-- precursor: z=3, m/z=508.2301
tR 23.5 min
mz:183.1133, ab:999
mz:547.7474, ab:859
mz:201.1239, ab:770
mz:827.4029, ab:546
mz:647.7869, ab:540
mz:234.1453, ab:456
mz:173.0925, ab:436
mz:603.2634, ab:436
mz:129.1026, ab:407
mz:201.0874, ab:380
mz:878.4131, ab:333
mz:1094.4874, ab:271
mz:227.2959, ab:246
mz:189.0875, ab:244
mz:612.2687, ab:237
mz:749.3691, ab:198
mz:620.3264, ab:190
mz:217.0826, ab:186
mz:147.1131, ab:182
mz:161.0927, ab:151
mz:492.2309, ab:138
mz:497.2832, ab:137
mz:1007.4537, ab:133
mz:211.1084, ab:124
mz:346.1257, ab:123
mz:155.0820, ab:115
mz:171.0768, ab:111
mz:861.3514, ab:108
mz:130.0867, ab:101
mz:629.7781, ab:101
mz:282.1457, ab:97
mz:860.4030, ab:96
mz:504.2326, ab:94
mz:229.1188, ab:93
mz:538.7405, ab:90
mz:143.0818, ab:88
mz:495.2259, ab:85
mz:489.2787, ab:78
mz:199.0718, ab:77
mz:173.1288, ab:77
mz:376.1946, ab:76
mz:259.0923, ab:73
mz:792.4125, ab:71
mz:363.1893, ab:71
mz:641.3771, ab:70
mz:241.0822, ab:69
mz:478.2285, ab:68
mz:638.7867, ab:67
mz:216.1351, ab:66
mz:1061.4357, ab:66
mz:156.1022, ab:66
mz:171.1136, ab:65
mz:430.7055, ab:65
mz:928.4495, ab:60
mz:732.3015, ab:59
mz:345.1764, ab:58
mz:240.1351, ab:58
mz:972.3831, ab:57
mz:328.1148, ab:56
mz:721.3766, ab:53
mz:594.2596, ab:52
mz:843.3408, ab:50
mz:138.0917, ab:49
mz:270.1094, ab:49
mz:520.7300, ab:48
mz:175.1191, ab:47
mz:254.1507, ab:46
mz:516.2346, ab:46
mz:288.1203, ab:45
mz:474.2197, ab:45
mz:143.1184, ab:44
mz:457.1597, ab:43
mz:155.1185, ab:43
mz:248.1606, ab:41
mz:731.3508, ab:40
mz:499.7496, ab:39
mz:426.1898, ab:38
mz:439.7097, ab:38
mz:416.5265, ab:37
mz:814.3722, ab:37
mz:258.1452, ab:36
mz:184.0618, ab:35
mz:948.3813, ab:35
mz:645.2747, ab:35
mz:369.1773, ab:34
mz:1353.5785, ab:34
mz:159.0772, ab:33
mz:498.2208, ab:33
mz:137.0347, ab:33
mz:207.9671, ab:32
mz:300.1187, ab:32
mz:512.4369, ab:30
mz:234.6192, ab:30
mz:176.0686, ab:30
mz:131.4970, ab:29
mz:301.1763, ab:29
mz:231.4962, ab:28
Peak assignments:
mz,ion
147.1131,y1
234.1453,y2
363.1893,y3
492.2309,y4
620.3264,y5
749.3691,y6
878.4131,y7
439.7097,y7^2
1007.4537,y8
504.2326,y8^2
1094.4874,y9
547.7474,y9^2
612.2687,y10^2
647.7869,y11^2
229.1188,b2
516.2346,b5
645.2747,b6
129.1026,y1-H2O
130.0867,y1-NH3
216.1351,y2-H2O
345.1764,y3-H2O
173.0925,y3-H2O^2
474.2197,y4-H2O
860.4030,y7-H2O
430.7055,y7-H2O^2
495.2259,y8-H2O^2
538.7405,y9-H2O^2
603.2634,y10-H2O^2
638.7867,y11-H2O^2
211.1084,b2-H2O
282.1457,b3-H2O
498.2208,b5-H2O
201.1239,a2
143.1184,VA-CO internal
171.1136,VA internal
189.0875,ES-CO internal
199.0718,ES-H2O internal
201.0874,AE internal
217.0826,ES internal
240.1351,EK-H2O internal
241.0822,EE-H2O internal
258.1452,EK internal
259.0923,EE internal
270.1094,AES-H2O internal
288.1203,AES internal
328.1148,ESE-H2O internal
346.1257,ESE internal
Rank 1: EVAESEEEKEESK (high)
Mods: none | Molecular formula: C61H99N15O30 | Monoisotopic mass: 1521.6682 Da | Error: +0.2 ppm | Share of listed intensity explained: 65% | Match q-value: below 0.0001 | Neutral mass: 1521.668 Da

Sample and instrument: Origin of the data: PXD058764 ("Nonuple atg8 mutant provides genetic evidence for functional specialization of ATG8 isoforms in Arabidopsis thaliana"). Species of origin: Arabidopsis thaliana. Experimental condition: strain: Col-0; material: seedlings, 7-day-old; extract: streptavidin pull-down of biotinylated proteins, on-bead trypsin digest. Peptides were produced with trypsin as the protease. Acquisition details: instrument Orbitrap Exploris 480, fragmentation HCD.